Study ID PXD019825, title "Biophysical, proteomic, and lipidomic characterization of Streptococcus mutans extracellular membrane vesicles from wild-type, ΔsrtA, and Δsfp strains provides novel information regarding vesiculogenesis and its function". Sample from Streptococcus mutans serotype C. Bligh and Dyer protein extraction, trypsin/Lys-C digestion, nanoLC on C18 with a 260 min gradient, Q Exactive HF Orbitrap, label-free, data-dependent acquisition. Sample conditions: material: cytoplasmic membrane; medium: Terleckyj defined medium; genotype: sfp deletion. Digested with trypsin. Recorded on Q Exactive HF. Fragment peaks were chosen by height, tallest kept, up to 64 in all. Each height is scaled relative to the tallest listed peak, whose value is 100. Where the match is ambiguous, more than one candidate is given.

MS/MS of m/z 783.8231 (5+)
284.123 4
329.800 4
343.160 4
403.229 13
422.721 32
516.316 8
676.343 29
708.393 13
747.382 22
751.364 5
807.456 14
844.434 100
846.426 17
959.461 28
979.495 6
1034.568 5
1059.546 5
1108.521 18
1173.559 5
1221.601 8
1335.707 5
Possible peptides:
* TIEQAHALDEILSKLNLKLDGVINIDVDPAC[Carbamidomethyl]LVER	strong
Mods: carbamidomethylation on C31
Formula: C171H288N46O56S
Error: -0.8 ppm
Bond coverage: 11 of 34
Protein match: Adenylate kinase (adk, Q8DS33)
Location: 90-124
Species: Streptococcus mutans
Measured neutral mass: 3914.079 Da
Order not fixed by the main ion series: T1-A7, L8-D9, L12-I25, D26-V27, V33-R35
Peak identities:
y3	403.229
y4	516.316
y5	676.343
y6	747.382
y7	844.434
y7^2	422.721
y8	959.461
y10	1173.559
b7	751.364
b9	979.495
b10	1108.521
b11	1221.601
internal DPA	284.123
internal NID	343.160